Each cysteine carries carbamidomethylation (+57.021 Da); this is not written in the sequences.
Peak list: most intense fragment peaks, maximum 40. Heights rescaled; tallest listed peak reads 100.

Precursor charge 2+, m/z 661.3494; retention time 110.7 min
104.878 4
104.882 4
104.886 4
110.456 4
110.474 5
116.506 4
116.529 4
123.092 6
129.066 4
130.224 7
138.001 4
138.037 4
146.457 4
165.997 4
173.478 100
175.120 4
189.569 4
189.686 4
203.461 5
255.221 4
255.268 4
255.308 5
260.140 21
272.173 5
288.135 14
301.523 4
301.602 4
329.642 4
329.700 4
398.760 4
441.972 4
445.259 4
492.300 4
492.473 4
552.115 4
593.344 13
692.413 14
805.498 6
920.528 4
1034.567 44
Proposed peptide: TWNDLVTAVFR
Conf.: firm, 99%
Mods: none | Bonds covered: 7 of 10 | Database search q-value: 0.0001 | Protein match: ADP-L-glycero-D-manno-heptose-6-epimerase (hldD, Q72ET7) | Organism: Nitratidesulfovibrio vulgaris | Observed mass: 1320.684 Da | Order not fixed by the main ion series: T1-W2, A8-F10
Ions assigned: 175.120 y1+, 492.300 y4+, 593.344 y5+, 692.413 y6+, 805.498 y7+, 920.528 y8+, 1034.567 y9+, 288.135 b2+, 260.140 a2+

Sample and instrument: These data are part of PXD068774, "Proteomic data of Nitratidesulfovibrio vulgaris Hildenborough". Taxon: Nitratidesulfovibrio vulgaris str. Hildenborough. Conditions of this sample: strain: Hildenborough DSM 644; material: whole cell pellet; treatment: no sulfamethoxazole; dose: 0 µM; medium: hydrogen, acetate, sulfate; time: day 31, late stationary phase; extract: tryptic digest of crude extract. The peptides result from digestion with trypsin. Instrument: Orbitrap Fusion (fragmentation by HCD).